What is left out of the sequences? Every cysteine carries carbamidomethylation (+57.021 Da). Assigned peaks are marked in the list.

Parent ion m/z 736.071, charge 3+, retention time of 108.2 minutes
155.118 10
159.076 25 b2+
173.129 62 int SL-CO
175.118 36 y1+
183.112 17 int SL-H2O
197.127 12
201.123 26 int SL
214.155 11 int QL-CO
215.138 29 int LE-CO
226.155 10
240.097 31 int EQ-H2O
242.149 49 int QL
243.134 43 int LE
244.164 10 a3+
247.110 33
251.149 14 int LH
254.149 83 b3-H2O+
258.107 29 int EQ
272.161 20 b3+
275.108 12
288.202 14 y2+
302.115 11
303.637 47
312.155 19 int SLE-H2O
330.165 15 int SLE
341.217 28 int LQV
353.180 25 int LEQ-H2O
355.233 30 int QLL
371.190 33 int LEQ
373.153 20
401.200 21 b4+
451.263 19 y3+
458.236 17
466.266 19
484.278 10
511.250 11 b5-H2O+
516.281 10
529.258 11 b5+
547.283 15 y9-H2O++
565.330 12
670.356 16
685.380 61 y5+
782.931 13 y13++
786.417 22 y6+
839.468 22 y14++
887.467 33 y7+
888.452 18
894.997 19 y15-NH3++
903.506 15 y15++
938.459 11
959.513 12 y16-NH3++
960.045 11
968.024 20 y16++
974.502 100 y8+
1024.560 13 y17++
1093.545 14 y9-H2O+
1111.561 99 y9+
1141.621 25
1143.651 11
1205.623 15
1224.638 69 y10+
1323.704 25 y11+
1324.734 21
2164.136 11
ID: ASLEQLLQVLHSTTPHYIR
How sure: 99%
Elemental formula: C99H160N28O29
Backbone bonds with an ion: 15 of 18
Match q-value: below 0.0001
Taxon: Homo sapiens
Precursor neutral mass: 2205.191 Da

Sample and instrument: The study covers Caenorhabditis elegans and Homo sapiens. The sample was digested using trypsin. Fragmentation: HCD; instrument: Q Exactive HF.